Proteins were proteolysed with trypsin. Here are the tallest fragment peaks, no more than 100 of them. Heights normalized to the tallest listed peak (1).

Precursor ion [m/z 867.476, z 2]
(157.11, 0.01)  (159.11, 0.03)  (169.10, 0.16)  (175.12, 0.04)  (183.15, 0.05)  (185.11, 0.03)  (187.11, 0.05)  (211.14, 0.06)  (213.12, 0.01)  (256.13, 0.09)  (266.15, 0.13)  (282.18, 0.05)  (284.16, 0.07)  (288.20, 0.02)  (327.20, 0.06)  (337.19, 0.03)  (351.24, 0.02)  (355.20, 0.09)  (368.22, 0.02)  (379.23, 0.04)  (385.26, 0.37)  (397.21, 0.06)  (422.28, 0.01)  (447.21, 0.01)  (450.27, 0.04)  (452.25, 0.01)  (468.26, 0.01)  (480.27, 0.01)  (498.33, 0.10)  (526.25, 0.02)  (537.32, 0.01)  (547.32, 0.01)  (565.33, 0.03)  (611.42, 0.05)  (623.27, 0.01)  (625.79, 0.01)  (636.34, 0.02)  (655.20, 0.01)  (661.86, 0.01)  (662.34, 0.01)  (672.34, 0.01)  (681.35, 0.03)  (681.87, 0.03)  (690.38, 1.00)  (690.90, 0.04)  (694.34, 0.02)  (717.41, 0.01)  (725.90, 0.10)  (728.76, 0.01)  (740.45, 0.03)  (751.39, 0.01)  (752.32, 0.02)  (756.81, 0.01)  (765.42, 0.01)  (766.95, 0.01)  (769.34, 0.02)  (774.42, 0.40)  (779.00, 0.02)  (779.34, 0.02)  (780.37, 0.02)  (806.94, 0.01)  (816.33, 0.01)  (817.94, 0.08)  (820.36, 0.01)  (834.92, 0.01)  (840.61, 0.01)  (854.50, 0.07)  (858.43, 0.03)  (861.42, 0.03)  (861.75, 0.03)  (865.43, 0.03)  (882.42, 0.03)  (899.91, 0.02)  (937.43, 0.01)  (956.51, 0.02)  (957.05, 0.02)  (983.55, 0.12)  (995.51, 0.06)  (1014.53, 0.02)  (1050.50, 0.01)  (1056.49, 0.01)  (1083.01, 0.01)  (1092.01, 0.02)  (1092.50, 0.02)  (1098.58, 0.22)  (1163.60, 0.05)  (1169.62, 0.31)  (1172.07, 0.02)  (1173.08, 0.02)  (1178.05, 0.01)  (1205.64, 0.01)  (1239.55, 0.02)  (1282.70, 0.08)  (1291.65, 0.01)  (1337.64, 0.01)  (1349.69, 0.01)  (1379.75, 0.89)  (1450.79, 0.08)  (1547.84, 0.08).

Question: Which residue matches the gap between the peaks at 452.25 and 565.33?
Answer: Delta = 113.08; match: leucine or isoleucine (L/I) (residue mass 113.08).

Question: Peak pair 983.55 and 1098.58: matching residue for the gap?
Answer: For a gap of 115.03, the match is aspartate (D), with residue mass 115.03.

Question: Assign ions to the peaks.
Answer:
* 175.12 = y1 +R
* 385.26 = y3 +PL
* 498.33 = y4 +L
* 611.42 = y5 +L
* 854.50 = y7 +NE
* 983.55 = y8 +E
* 1098.58 = y9 +D
* 1169.62 = y10 +A
* 1282.70 = y11 +L
* 1379.75 = y12 +P
* 690.38 = y12++
* 1450.79 = y13 +A
* 725.90 = y13++
* 1547.84 = y14 +P
* 774.42 = y14++
* 817.94 = y15++ +S
* 187.11 = b2 +VS
* 355.20 = b4 +PA
* 452.25 = b5 +P
* 565.33 = b6 +L
* 751.39 = b8 +AD
* 1349.69 = b13
* 157.11 = y1-H2O
* 681.87 = y12-NH3++
* 765.42 = y14-H2O++
* 169.10 = b2-H2O
* 266.15 = b3-H2O
* 337.19 = b4-H2O
* 159.11 = a2
* 327.20 = a4
* 183.15 = int PL-CO
* 211.14 = int PL
* 256.13 = int SPA
* 282.18 = int APL
* 379.23 = int PAPL
* 450.27 = int PAPLA
* 526.25 = int PLADE

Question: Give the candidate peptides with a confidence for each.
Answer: VSPAPLADENELLPLR - very strong

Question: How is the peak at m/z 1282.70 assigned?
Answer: m/z 1282.70 is due to y11, that is, the last 11 residues (LADENELLPLR), charge 1+.

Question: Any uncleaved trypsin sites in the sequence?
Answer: Missed sites: 0.

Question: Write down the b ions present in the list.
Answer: b2, b4, b5, b6, b8 and b13.

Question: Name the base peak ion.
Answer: m/z 690.38 is assigned as y12++, that is, the last 12 residues (PLADENELLPLR), charge 2+.